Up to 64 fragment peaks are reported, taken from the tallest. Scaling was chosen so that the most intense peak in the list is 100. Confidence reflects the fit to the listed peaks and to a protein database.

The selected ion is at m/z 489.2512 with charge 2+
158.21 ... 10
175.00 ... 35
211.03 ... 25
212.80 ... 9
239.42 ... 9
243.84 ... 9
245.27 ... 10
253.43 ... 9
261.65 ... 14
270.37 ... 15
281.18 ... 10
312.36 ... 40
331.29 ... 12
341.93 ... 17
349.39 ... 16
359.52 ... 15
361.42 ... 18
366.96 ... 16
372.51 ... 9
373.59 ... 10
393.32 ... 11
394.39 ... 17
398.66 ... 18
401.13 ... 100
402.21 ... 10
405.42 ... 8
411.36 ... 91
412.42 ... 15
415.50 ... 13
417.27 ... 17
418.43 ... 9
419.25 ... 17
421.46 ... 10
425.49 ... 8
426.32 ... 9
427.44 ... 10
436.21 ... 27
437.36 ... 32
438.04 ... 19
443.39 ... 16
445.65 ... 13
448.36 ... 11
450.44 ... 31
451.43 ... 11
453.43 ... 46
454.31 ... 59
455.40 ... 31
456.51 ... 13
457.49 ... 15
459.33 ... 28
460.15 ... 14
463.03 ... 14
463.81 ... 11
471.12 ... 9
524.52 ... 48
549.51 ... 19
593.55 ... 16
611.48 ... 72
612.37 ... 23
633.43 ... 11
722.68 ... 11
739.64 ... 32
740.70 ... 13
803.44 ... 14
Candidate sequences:
  RLPSAPT[Phospho]R (favoured)
  RLPS[Phospho]APTR (outside chance)
The doubt is over which residue is modified.
Peak identities (top candidate):
y1-NH3 158.21
y1 175.00
b2 270.37
b3-H2O 349.39
y7^2 411.36
y4-H3PO4 426.32
y3 453.43
b4 454.31
y4 524.52
y5 611.48
y5 iso1 612.37
b7 803.44

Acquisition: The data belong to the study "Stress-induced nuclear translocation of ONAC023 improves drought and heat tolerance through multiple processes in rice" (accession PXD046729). The specimen is from Oryza sativa. Experimental condition: strain: Zhonghua 11 (japonica); material: seedlings; extract: anti-FLAG immunoprecipitation, in-gel trypsin digest. MS/MS acquired on LTQ Orbitrap Velos. MS2 resolution: low (0.5 m/z tolerance).